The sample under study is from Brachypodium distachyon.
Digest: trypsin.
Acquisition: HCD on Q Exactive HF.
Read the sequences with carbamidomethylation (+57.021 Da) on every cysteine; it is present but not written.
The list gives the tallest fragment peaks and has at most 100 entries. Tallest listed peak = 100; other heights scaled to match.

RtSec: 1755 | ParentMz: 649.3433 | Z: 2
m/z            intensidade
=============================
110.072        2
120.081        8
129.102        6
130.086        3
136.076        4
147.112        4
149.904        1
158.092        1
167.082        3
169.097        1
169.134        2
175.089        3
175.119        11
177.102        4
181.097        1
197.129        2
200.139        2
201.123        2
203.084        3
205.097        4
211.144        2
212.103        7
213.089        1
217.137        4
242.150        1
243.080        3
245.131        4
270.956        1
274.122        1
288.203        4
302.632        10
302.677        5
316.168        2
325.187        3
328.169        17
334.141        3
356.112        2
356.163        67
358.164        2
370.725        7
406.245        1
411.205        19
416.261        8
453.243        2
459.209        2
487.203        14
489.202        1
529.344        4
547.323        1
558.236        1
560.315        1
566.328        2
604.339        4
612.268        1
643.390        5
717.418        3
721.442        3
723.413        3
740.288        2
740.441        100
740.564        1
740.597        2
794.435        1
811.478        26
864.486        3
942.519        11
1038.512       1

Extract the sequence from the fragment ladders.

Given a precursor m/z of 649.3433 and a charge of 2+, the neutral mass equals 1296.672 Da.

y-ion series, C-terminus onward, starting at 19.018 (water plus a proton):
y1 175.119: +156.101 = R
y2 288.203: +113.084 = L/I
y3 416.261: +128.058 = Q
y4 529.344: +113.083 = L/I
y5 643.390: +114.046 = N
y6 740.441: +97.051 = P
y7 811.478: +71.037 = A
y8 942.519: +131.041 = M
The last y ion falls 355.16 short of MH+, which corresponds to residues not identified by this step

b fragments, read from the N-terminus, starting with one proton (1.007):
b(n) 243.080: +242.073 = residues not identified by this step
b(n) 356.163: +113.083 = L/I
b(n) 487.203: +131.040 = M
b(n) 558.236: +71.033 = A

Putting the steps together: [gap 242.073]LMAPNLQLR. This is not a full sequence. Each L may be isoleucine.

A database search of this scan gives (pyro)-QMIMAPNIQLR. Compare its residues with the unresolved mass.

Gap 242.073 -> (pyro)-QM (242.073)
Its calculated mass is 1296.668 Da, and the precursor gives 1296.672.

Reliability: 99%
Labelled peaks:
- 158.092: y1-NH3
- 169.097: int AP
- 175.089: int MA-CO
- 175.119: y1
- 203.084: int MA
- 212.103: int PN
- 217.137: int MI-CO
- 242.150: int IQ
- 243.080: b2
- 245.131: int MI
- 288.203: y2
- 316.168: int IMA
- 325.187: int PNI
- 328.169: a3
- 356.163: b3
- 370.725: y6++
- 406.245: y7++
- 416.261: y3
- 453.243: int PNIQ
- 459.209: a4
- 487.203: b4
- 529.344: y4
- 558.236: b5
- 566.328: int PNIQL
- 643.390: y5
- 723.413: y6-NH3
- 740.441: y6
- 811.478: y7
- 942.519: y8